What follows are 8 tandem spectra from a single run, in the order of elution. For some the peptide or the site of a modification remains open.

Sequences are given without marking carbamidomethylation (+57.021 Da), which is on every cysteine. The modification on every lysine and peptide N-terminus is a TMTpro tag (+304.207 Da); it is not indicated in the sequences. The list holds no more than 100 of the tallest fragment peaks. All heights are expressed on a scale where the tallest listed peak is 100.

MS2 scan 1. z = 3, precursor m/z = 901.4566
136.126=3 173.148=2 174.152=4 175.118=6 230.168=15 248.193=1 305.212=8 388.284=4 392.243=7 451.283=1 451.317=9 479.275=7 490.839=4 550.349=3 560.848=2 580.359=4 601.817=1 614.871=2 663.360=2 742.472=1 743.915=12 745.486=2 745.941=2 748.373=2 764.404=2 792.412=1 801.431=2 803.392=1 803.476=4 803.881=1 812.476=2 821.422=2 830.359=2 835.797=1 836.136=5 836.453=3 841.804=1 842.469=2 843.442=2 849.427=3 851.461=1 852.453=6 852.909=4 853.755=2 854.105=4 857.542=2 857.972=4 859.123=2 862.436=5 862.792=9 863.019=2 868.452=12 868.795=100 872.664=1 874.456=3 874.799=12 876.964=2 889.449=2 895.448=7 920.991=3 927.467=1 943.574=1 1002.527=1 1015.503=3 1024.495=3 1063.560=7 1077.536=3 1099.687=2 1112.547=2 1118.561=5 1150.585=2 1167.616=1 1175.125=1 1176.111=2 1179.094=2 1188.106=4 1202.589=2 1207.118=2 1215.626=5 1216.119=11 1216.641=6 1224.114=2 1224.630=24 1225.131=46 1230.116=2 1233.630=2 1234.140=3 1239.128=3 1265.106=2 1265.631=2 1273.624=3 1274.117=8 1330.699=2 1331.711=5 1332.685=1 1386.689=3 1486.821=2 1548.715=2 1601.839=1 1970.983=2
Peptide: SSPSTGS(+79.97)LDSGNESKEK
Confidence in the match: 99%
Labelled peaks:
ion	m/z
cleaved tag	305.212
b1	392.243
a2	451.283
y1	451.317
b2	479.275
y4++	550.349
y2	580.359
y5++	614.871
b4	663.360
y8++	743.915
b5	764.404
y9++	801.431
b6	821.422
y10++	857.972
precursor-H3PO4+++	868.795
precursor-H2O+++	895.448
y12-H3PO4++	920.991
y15-H3PO4++	1063.560
b16-H3PO4++	1077.536
y4	1099.687
y15++	1112.547
b9-H3PO4	1118.561
y8	1486.821
y9	1601.839

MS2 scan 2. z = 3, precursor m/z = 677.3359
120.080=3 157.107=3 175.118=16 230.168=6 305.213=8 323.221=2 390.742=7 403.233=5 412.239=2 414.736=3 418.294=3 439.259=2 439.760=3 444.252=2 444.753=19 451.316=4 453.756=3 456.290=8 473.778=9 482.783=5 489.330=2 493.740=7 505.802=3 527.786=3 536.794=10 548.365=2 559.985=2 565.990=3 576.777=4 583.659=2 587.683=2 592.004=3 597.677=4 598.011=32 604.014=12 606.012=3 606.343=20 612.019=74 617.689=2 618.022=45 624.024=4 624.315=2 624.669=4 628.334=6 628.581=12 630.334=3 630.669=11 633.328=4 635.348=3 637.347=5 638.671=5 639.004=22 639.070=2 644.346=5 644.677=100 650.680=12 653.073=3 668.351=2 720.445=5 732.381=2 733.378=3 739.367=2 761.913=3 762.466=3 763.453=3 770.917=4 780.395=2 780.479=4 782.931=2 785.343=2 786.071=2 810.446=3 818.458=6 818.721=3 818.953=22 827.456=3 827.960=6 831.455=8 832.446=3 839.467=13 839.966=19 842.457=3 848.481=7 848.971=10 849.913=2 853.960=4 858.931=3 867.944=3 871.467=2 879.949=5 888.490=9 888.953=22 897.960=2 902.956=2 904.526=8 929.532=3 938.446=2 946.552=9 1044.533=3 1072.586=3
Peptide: LACRT(+79.97)PS(+79.97)PARPALR
Confidence in the match: 99%
Labelled peaks:
ion	m/z
y1-H2O	157.107
y1	175.118
cleaved tag	305.213
y7++	390.742
b4++	403.233
b1	418.294
y4-NH3	439.259
b5-H3PO4++	444.753
y4	456.290
y9-H3PO4++	473.778
b2	489.330
b5++	493.740
b7-H3PO4++	576.777
precursor-H3PO4+++	644.677
y7-NH3	763.453
y7	780.479
b5-H3PO4	888.490
y9-H3PO4	946.552
y9	1044.533

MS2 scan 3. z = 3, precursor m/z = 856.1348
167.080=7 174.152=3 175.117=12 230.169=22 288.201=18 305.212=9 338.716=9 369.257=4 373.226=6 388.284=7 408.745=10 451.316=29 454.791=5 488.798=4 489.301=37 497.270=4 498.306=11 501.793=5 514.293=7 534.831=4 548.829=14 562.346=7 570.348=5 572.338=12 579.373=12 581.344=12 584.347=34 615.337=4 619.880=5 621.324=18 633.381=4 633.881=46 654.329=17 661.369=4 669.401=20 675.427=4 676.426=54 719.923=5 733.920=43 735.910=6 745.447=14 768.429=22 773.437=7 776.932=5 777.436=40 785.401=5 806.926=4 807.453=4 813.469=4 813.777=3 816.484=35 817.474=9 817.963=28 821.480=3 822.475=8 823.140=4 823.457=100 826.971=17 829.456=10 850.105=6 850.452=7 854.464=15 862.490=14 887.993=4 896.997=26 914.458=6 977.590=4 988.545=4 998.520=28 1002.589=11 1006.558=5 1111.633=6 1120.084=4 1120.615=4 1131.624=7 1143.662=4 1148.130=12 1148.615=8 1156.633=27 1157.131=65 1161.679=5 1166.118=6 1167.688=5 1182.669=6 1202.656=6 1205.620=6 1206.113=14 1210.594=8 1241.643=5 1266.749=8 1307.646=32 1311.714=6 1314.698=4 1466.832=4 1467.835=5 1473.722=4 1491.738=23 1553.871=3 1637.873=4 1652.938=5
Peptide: KNGSTAVAESVAS(+79.97)PQK
Confidence in the match: 99%
Labelled peaks:
ion	m/z
cleaved tag	305.212
y3++	338.716
b1++	369.257
y4-H3PO4++	373.226
y5-H3PO4++	408.745
y1	451.316
b3++	454.791
b4-H2O++	489.301
b4++	498.306
y7-H3PO4++	501.793
b5++	548.829
y2-NH3	562.346
y2	579.373
b6++	584.347
b7++	633.881
b8++	669.401
y3	676.426
b9++	733.920
y4-H3PO4	745.447
b10-H2O++	768.429
b10++	777.436
y5-H3PO4	816.484
b11-H2O++	817.963
b11++	826.971
precursor-NH3+++	850.452
b12++	862.490
b13-H3PO4++	896.997
y5	914.458
b4-H2O	977.590
y7-H3PO4	1002.589
y8-H3PO4	1131.624
b6	1167.688
y9-H3PO4	1202.656
b7	1266.749
b9	1466.832
b9 M+1	1467.835
b10	1553.871
b11	1652.938

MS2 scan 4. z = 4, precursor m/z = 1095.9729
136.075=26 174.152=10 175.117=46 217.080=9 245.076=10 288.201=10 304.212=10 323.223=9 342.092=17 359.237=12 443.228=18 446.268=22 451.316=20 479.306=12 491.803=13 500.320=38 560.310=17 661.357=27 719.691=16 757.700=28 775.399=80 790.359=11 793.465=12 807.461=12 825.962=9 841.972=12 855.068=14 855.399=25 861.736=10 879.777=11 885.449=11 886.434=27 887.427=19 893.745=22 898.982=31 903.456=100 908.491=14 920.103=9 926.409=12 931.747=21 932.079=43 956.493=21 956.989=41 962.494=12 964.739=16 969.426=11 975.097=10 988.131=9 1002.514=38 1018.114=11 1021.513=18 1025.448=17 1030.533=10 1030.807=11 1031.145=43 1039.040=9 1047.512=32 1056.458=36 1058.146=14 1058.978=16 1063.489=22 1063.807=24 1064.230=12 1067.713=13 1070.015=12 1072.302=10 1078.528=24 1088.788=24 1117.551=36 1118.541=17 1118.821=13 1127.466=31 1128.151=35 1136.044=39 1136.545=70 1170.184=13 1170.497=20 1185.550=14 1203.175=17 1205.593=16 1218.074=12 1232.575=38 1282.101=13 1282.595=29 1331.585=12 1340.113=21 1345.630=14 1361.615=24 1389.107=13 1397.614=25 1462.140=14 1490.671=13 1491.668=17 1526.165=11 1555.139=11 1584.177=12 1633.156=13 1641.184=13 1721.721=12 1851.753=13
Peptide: SRVPVRPPQQYS(+79.97)DDEDDYEDDEEDDVQNTNSALR
Confidence in the match: 85%
Alternatives: S(+79.97)RVPVRPPQQYSDDEDDYEDDEEDDVQNTNSALR [10%]
The peaks do not settle the modification site.
Labelled peaks, assuming the first:
ion	m/z
immonium Y	136.075
y1	175.117
DE-CO internal	217.080
DE internal	245.076
y2	288.201
y3	359.237
y8-H2O++	443.228
y4	446.268
b6-NH3++	491.803
b6++	500.320
y5	560.310
y6	661.357
y7	775.399
b17+++	790.359
y8-H2O	885.449
y8-NH3	886.434
b13-H3PO4++	898.982
y8	903.456
b14-H3PO4++	956.493
b14-H3PO4++ M+1	956.989
y9	1002.514
b16-H3PO4++	1078.528
y10	1117.551
b17-H3PO4++	1136.044
b17-H3PO4++ M+1	1136.545
y11	1232.575
b19-H3PO4++	1282.101
b19-H3PO4++ M+1	1282.595
y12	1361.615
y13	1490.671
y13 M+1	1491.668
b23-H3PO4++	1526.165
b25-H3PO4++	1641.184
b28-H2O++	1851.753

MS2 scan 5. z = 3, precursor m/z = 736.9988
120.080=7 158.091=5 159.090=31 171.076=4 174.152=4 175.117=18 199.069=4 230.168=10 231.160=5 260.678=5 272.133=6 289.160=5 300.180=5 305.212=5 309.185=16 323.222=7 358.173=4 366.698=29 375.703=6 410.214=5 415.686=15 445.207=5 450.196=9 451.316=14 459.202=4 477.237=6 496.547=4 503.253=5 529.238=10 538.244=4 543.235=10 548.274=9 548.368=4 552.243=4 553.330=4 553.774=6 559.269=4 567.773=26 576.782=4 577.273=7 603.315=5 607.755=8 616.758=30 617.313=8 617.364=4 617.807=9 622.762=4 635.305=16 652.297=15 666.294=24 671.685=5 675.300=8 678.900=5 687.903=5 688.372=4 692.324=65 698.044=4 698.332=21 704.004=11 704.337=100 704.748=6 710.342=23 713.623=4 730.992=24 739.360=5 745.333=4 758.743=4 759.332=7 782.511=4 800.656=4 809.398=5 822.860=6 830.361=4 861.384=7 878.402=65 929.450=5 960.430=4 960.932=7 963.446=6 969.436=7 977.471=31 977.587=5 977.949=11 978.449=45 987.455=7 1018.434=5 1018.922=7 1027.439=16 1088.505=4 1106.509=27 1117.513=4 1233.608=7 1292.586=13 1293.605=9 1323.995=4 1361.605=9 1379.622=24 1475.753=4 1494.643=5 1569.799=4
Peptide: RSS(+79.97)DSWEVWGSASTNR
Confidence in the match: 60%
Alternatives: RS(+79.97)SDSWEVWGSASTNR [35%]
The peaks do not settle the modification site.
Labelled peaks, assuming the first:
ion	m/z
y1-NH3	158.091
immonium W	159.090
y1	175.117
b1++	231.160
y2-NH3	272.133
y2	289.160
cleaved tag	305.212
b3-H3PO4++	309.185
b3++	358.173
b4-H3PO4++	366.698
b5-H3PO4++	410.214
b4++	415.686
b5-H2O++	450.196
b5++	459.202
y4	477.237
b6-H3PO4++	503.253
b6-H2O++	543.235
y5	548.274
b6++	552.243
b7-H3PO4++	567.773
b7-H2O++	607.755
b7++	616.758
b8-H3PO4++	617.313
b3-H3PO4	617.364
y6	635.305
b8++	666.294
y7-NH3	675.300
y7	692.324
precursor-H3PO4+++	704.337
b9-H3PO4++	710.342
precursor-H2O+++	730.992
b9++	759.332
b4	830.361
y8-NH3	861.384
y8	878.402
y9	977.471
y10-H2O	1088.505
y10	1106.509
b8-H3PO4	1233.608
y11	1292.586
y12-H2O	1361.605
y12	1379.622
y13	1494.643

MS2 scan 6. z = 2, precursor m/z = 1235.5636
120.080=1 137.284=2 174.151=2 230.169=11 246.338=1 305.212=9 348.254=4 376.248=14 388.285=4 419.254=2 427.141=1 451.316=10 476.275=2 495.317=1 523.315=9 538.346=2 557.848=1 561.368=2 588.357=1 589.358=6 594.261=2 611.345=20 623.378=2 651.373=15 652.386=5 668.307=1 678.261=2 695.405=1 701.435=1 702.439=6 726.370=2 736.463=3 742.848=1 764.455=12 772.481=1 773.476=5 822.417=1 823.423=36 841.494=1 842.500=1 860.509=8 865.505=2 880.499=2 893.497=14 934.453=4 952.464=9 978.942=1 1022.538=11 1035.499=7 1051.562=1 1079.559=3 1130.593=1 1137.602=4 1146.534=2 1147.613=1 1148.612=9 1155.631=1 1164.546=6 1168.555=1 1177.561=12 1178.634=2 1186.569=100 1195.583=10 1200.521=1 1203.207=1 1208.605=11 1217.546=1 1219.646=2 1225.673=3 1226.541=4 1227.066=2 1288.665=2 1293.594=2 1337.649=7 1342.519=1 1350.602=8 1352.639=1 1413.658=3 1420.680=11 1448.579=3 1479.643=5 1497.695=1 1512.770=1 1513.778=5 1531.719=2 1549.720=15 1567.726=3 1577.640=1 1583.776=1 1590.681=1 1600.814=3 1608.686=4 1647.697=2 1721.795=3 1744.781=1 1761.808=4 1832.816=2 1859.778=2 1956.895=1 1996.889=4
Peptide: AFQLEEGEET(+79.97)EPDCK
Confidence in the match: 99%
Labelled peaks:
ion	m/z
immonium F	120.080
cleaved tag	305.212
a1	348.254
b1	376.248
y1	451.316
a2	495.317
b2	523.315
y2	611.345
a3	623.378
b3	651.373
y3	726.370
a4	736.463
b4	764.455
y4	823.423
a5	865.505
b5	893.497
y5-H2O	934.453
y5	952.464
b6	1022.538
y6-H3PO4	1035.499
a7	1051.562
b7	1079.559
y7-H3PO4	1164.546
precursor-H3PO4++	1186.569
b8	1208.605
y8-H3PO4	1293.594
b9	1337.649
y9-H3PO4	1350.602
b10-H3PO4	1420.680
y9	1448.579
y10-H3PO4	1479.643
b11-H3PO4	1549.720
y11-H3PO4	1608.686
b11	1647.697
b13-H3PO4	1761.808
b13	1859.778
y14-H3PO4	1996.889

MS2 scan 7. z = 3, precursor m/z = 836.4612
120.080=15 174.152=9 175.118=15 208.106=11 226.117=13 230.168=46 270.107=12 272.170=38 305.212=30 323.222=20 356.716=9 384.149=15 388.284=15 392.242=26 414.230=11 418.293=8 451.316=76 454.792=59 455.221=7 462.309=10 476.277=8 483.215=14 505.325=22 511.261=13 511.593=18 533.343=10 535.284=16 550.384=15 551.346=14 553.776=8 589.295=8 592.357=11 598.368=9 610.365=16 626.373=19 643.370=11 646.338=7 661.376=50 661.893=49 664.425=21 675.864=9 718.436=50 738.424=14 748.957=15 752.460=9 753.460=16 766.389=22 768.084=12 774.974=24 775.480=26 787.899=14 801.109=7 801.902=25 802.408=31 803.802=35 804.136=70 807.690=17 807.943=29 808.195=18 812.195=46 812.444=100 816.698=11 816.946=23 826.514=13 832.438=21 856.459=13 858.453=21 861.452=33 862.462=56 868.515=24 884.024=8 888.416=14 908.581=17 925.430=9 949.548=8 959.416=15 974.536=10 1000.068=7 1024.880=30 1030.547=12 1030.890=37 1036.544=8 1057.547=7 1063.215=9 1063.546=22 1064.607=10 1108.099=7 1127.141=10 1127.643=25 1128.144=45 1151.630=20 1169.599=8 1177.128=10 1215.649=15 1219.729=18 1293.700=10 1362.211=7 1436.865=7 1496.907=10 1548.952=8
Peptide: KSVAAEGALLPQTPPS(+79.97)PR
Confidence in the match: 85%
Alternatives: something else [15%]
Labelled peaks:
ion	m/z
y1	175.118
y2	272.170
cleaved tag	305.212
b3++	462.309
b5++	533.343
b7++	626.373
b8++	661.893
b9++	718.436
b10++	774.974
b10++ M+1	775.480
precursor-H3PO4+++	803.802
precursor-H3PO4+++ M+1	804.136
y8-H3PO4	861.452
y8	959.416
y9-H3PO4	974.536
b10	1548.952

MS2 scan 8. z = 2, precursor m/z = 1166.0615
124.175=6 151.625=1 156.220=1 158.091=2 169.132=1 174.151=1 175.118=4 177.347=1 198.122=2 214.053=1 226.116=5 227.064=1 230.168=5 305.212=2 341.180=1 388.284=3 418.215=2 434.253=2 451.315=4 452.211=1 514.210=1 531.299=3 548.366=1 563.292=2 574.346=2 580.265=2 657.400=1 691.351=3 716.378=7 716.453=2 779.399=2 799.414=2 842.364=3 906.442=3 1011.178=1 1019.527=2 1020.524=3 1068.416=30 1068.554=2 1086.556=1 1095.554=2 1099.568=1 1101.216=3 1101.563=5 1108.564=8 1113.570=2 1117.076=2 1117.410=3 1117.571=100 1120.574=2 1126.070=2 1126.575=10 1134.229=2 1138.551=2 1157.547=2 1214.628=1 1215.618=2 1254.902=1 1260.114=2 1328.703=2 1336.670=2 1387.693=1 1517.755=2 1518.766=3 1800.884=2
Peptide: EEQSQITSQVT(+79.97)GQIGWR
Confidence in the match: 65%
Alternatives: EEQSQITS(+79.97)QVTGQIGWR [25%]
The peaks do not settle the modification site.
Labelled peaks, assuming the first:
ion	m/z
y1-NH3	158.091
y1	175.118
cleaved tag	305.212
y3	418.215
b1	434.253
y4	531.299
b2	563.292
b3	691.351
y6	716.378
y7-H3PO4	799.414
b5	906.442
b6	1019.527
y10-H3PO4	1113.570
precursor-H3PO4++	1117.076
b7	1120.574
precursor-NH3++	1157.547
y11-H3PO4	1214.628
b11-H3PO4	1517.755

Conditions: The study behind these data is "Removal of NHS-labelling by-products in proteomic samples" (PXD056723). Organisms in this study: Homo sapiens and Bos taurus. Peptides were produced with trypsin as the protease. MS2 spectra: HCD, acquired on Orbitrap Ascend.